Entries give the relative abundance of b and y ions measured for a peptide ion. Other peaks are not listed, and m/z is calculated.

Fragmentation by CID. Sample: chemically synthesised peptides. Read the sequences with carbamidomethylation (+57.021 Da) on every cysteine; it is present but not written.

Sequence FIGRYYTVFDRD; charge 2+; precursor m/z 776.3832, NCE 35
> 261.160 1 "b(2)"
> 290.146 33 "y(2)"
> 318.181 1 "b(3)"
> 405.173 2 "y(3)"
> 458.214 2 "y(7)++"
> 474.282 16 "b(4)"
> 500.766 14 "b(8)++"
> 539.746 2 "y(8)++"
> 552.241 14 "y(4)"
> 574.300 6 "b(9)++"
> 617.796 12 "y(9)++"
> 631.814 6 "b(10)++"
> 637.346 11 "b(5)"
> 646.307 28 "y(10)++"
> 651.310 18 "y(5)"
> 702.849 20 "y(11)++"
> 709.864 84 "b(11)++"
> 752.357 33 "y(6)"
> 800.409 14 "b(6)"
> 901.457 12 "b(7)"
> 915.421 22 "y(7)"
> 1000.525 27 "b(8)"
> 1078.484 39 "y(8)"
> 1147.594 19 "b(9)"
> 1262.620 100 "b(10)"

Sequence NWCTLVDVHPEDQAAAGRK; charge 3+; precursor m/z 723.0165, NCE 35
> 301.130 9 "b(2)"
> 461.160 7 "b(3)"
> 502.310 1 "y(5)"
> 521.767 6 "y(10)++"
> 562.208 2 "b(4)"
> 563.261 1 "b(9)++"
> 573.347 1 "y(6)"
> 590.297 7 "y(11)++"
> 639.831 24 "y(12)++"
> 675.292 5 "b(5)"
> 676.309 3 "b(11)++"
> 697.345 13 "y(13)++"
> 701.405 6 "y(7)"
> 746.879 31 "y(14)++"
> 774.360 3 "b(6)"
> 803.421 17 "y(15)++"
> 853.945 43 "y(16)++"
> 889.387 4 "b(7)"
> 933.960 100 "y(17)++"
> 945.475 1 "y(9)"
> 988.456 2 "b(8)"
> 1042.528 3 "y(10)"

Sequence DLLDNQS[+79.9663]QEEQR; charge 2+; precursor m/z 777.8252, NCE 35
> 229.118 5 "b(2)"
> 303.178 19 "y(2)"
> 342.202 10 "b(3)"
> 428.663 29 "y(6)++"
> 432.220 20 "y(3)"
> 457.229 12 "b(4)"
> 492.693 5 "y(7)++"
> 549.714 7 "y(8)++"
> 561.263 27 "y(4)"
> 571.272 15 "b(5)"
> 607.228 16 "y(9)++"
> 663.770 100 "y(10)++"
> 689.321 11 "y(5)"
> 699.331 15 "b(6)"
> 720.312 78 "y(11)++"
> 856.320 28 "y(6)"
> 984.378 6 "y(7)"
> 994.388 4 "b(8)"
> 1098.421 23 "y(8)"
> 1123.430 9 "b(9)"
> 1213.448 36 "y(9)"
> 1252.473 2 "b(10)"
> 1326.532 1 "y(10)"
> 1380.531 4 "b(11)"

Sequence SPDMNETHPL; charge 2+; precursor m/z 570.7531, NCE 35
> 185.092 7 "b(2)"
> 229.155 49 "y(2)"
> 300.119 32 "b(3)"
> 355.677 18 "y(6)++"
> 366.214 11 "y(3)"
> 421.197 2 "y(7)++"
> 431.159 14 "b(4)"
> 456.679 6 "b(8)++"
> 467.261 31 "y(4)"
> 478.711 8 "y(8)++"
> 505.206 16 "b(9)++"
> 527.237 100 "y(9)++"
> 545.202 13 "b(5)"
> 596.304 20 "y(5)"
> 674.245 14 "b(6)"
> 710.347 70 "y(6)"
> 775.293 11 "b(7)"
> 841.387 26 "y(7)"
> 912.352 47 "b(8)"
> 956.414 40 "y(8)"

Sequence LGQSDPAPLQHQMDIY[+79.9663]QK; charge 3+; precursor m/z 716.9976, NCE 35
> 299.171 2 "b(3)"
> 386.203 2 "b(4)"
> 501.230 14 "b(5)"
> 503.209 1 "y(7)++"
> 518.201 3 "y(3)"
> 571.739 2 "y(8)++"
> 572.791 2 "b(11)++"
> 631.285 3 "y(4)"
> 635.768 1 "y(9)++"
> 669.320 3 "b(7)"
> 692.310 2 "y(10)++"
> 702.340 3 "b(13)++"
> 740.836 14 "y(11)++"
> 746.312 2 "y(5)"
> 759.854 2 "b(14)++"
> 776.355 4 "y(12)++"
> 816.396 3 "b(15)++"
> 824.881 100 "y(13)++"
> 877.353 3 "y(6)"
> 882.395 15 "y(14)++"
> 925.911 27 "y(15)++"
> 1001.940 1 "b(17)++"
> 1018.451 8 "y(17)++"

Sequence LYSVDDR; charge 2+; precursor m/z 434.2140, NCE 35
> 277.155 35 "b(2)"
> 290.146 6 "y(2)"
> 364.187 5 "b(3)"
> 405.173 6 "y(3)"
> 504.241 6 "y(4)"
> 578.282 4 "b(5)"
> 591.273 100 "y(5)"
> 754.337 4 "y(6)"